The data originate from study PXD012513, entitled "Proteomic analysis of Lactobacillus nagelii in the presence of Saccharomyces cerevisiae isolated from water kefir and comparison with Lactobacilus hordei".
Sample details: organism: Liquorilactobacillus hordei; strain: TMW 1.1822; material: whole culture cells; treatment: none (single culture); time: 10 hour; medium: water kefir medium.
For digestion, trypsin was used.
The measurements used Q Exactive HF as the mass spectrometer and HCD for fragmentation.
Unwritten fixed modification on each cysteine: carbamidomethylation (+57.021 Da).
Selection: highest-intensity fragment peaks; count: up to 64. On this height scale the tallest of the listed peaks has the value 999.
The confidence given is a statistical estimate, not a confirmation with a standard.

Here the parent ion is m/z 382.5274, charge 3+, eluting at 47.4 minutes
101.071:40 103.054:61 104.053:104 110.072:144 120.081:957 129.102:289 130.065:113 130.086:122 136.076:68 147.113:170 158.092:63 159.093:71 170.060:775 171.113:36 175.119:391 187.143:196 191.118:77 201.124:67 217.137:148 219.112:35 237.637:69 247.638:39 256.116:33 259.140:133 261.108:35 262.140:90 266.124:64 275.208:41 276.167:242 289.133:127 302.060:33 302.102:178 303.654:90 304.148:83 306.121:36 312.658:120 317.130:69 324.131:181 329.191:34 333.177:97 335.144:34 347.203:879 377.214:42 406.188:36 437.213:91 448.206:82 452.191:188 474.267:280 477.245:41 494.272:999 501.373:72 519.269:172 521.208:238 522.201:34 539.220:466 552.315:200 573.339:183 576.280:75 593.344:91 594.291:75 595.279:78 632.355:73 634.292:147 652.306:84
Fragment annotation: 494.272 is y4 | 120.081 is immonium F | 347.203 is y3 | 539.220 is b5 | 175.119 is y1 | 276.167 is y2 | 521.208 is b5-H2O | 452.191 is b4 | 324.131 is b3 | 634.292 is b6-H2O | 110.072 is immonium H | 259.140 is y2-NH3 | 652.306 is b6 | 191.118 is int. FA-CO | 201.124 is int. SL | 266.124 is int. HQ | 158.092 is y1-NH3 | 477.245 is y4-NH3 | 101.071 is immonium Q | 247.638 is y4 2+ | 306.121 is b3-H2O | 261.108 is b5-H2O 2+ | 219.112 is int. FA | 329.191 is y3-H2O
Likeliest peptide: DAHQSLFATR (near certain)
Modifications: none | Monoisotopic mass: 1144.5625 Da | Bond coverage: 7 of 9